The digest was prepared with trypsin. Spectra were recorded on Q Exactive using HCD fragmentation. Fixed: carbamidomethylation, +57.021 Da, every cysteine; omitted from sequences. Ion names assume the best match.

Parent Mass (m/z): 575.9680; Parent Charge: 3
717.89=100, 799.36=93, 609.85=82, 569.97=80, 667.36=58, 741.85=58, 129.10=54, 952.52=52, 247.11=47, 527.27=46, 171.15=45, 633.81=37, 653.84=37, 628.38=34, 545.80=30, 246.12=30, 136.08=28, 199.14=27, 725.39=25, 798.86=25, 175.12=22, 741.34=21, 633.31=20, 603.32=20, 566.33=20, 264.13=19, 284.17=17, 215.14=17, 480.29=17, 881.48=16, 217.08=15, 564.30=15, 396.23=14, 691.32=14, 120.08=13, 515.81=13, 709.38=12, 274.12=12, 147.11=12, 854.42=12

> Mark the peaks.
147.11 y1; 628.38 y5; 515.81 y8²⁺; 566.33 y9²⁺; 609.85 y10²⁺; 667.36 y11²⁺; 717.89 y12²⁺; 129.10 y1-H2O; 709.38 y12-NH3²⁺; 274.12 b2-H2O; 264.13 a2; 569.97 precursor-H2O³⁺; 120.08 F immonium; 136.08 Y immonium

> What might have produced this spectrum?
1) QYTDSTFRVPVERK [99%]